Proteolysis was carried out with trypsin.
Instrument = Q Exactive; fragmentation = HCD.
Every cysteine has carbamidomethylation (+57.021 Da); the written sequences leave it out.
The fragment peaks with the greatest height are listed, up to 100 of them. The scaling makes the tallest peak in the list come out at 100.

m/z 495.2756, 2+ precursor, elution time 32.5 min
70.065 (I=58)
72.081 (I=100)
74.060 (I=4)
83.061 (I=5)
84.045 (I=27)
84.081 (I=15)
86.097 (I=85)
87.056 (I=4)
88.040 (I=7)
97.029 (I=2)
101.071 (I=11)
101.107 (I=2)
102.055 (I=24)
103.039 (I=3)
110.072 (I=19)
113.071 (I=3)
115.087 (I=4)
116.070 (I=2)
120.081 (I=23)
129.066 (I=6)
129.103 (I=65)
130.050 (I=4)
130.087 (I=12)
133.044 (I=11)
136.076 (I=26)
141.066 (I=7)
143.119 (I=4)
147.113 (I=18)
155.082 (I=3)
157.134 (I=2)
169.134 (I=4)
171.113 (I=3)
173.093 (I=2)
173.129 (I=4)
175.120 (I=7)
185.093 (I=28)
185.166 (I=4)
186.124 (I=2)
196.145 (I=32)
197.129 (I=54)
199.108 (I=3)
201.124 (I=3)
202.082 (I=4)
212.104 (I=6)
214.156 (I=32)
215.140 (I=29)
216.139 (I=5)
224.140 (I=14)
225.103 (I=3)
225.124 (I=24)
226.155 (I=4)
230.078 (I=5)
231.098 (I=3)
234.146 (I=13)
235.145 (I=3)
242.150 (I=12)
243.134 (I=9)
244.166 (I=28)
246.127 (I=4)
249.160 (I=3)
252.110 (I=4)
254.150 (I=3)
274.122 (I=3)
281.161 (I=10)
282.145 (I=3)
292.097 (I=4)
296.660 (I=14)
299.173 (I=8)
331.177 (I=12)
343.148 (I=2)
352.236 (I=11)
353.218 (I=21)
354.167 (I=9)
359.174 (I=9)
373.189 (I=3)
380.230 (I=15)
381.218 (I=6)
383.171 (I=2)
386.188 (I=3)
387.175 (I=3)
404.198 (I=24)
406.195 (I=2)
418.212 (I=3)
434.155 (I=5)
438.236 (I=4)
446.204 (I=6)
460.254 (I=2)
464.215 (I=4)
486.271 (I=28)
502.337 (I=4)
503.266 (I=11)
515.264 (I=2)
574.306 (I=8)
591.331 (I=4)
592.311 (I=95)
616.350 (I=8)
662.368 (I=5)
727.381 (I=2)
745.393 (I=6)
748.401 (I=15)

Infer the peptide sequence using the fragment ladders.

Taking the precursor at m/z 495.2756 with its charge of 2+, we get a neutral mass of 988.537 Da.

From the C-terminus, the y series, with water plus one proton (19.018) as its origin:
y1 147.113: +128.095 = K
y2 234.146: +87.033 = S
y3 381.218: +147.072 = F
y4 438.236: +57.018 = G
y6 592.311: +154.075 = a mass that would fit G + P
y(n) 748.401: +156.090 = a mass that would fit R, or G + V
The last y ion falls 241.14 short of MH+, which corresponds to a mass that would fit L/I + Q

The b-ion series, read from the N-terminus, with a start of 1.007 (one proton):
b2 242.150: +241.143 = a mass that would fit L/I + Q
b3 299.173: +57.023 = G

From b 299.173, y 592.311 and the neutral mass: 99.07 = V

Together the steps give [241.143 Da]GV[154.075 Da]GFSK, with each open stretch written as its mass.

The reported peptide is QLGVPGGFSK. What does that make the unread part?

241.143 Da is QL, whose residues add up to 241.143.
154.075 Da is PG, whose residues add up to 154.074.
Total: 988.534 Da calculated, 988.537 Da from the precursor.

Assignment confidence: 0.99
Fragment matches:
70.065	Imm-P
72.081	Imm-V
84.045	Imm-Q-17
84.081	Imm-K-17
86.097	Imm-L/I
101.071	a1
101.107	Imm-K
120.081	Imm-F
129.103	y1-18
130.087	y1-17
143.119	internal LG-28
147.113	y1
155.082	internal PG
169.134	internal VP-28
171.113	internal LG
197.129	internal VP
212.104	internal PGG
214.156	a2
224.140	b2-18
225.124	b2-17
234.146	y2
242.150	b2
254.150	internal GVP
281.161	b3-18
282.145	b3-17
296.660	y6^2
299.173	b3
359.174	internal PGGF
380.230	b4-18
381.218	y3
438.236	y4
446.204	internal PGGFS
486.271	p-18^2
574.306	y6-18
591.331	b7-18
592.311	y6
748.401	y8
Likely also present: ELELVCPK [z=2] - b2 243.134, y2 244.166, y3 404.198, y4 503.266, y5 616.350, y6 745.393